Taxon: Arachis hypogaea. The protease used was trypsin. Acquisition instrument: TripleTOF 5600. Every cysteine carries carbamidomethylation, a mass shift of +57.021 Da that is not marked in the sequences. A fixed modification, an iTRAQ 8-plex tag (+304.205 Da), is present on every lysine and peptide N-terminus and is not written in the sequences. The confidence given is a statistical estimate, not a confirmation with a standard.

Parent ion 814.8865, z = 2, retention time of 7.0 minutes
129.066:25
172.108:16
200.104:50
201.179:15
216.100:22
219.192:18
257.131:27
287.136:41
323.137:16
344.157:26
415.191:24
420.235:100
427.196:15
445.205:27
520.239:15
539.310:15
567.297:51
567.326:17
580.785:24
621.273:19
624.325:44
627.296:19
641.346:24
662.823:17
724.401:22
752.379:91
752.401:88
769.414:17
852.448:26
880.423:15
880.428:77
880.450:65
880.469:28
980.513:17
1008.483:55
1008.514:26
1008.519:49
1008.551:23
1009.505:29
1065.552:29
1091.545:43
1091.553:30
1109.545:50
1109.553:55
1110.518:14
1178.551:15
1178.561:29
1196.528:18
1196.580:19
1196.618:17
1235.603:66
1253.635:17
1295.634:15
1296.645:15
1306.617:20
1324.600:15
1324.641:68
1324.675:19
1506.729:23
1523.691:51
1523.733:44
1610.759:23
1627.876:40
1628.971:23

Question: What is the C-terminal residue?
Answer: S, that is, serine.

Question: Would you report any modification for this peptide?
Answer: No, there is none to report.

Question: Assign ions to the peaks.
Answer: 287.136 = y3-H2O | 344.157 = internal SGAQ | 415.191 = y5-H2O | 420.235 = b1 | 445.205 = internal QQTS | 520.239 = y6 | 539.310 = a2 | 621.273 = y7 | 624.325 = b3 | 752.379 = b4 | 852.448 = a5 | 880.450 = b5 | 980.513 = a6 | 1008.514 = b6 | 1091.545 = b7-H2O | 1109.553 = b7 | 1178.561 = b8-H2O | 1196.580 = b8 | 1235.603 = b9-H2O | 1296.645 = a10 | 1306.617 = b10-H2O | 1324.641 = b10 | 1506.729 = b12-NH3 | 1523.733 = b12

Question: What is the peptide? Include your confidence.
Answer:
1) DFGQQQTSGAQAS, very strong

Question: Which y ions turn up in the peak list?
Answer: y6 and y7.

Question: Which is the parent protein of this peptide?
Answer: Oleosin Ara h 11.0101 (Ahy_B10g105758, Q45W87), residues 125 to 137.

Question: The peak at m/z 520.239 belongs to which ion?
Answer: The ion y6 accounts for m/z 520.239: the last 6 residues (SGAQAS), charge 1+.